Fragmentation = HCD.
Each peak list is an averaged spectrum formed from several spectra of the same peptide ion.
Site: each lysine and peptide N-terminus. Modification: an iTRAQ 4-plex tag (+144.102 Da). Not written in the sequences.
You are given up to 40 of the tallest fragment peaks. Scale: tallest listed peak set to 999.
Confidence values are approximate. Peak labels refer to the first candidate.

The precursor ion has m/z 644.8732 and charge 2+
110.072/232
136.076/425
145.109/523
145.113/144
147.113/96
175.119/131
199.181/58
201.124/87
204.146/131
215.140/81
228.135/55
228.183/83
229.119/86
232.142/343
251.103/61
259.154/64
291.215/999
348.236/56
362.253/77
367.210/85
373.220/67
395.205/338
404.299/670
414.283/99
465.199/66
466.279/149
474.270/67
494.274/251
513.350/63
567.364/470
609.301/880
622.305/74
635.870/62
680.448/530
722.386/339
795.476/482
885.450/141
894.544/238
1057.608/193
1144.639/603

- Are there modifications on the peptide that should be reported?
  No modification to report.

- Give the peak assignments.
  [(291.215, "y1"), (404.299, "y2"), (567.364, "y3"), (680.448, "y4"), (795.476, "y5"), (894.544, "y6"), (1057.608, "y7"), (232.142, "b1"), (395.205, "b2"), (494.274, "b3"), (609.301, "b4"), (722.386, "b5"), (885.450, "b6"), (204.146, "a1"), (367.210, "a2"), (466.279, "a3"), (635.870, "precursor-H2O²⁺"), (201.124, "DL-CO internal"), (229.119, "DL internal"), (136.076, "immonium Y"), (145.109, "cleaved tag")]

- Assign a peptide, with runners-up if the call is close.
  SYVDLYLK
Probability: 0.99
Also possible: none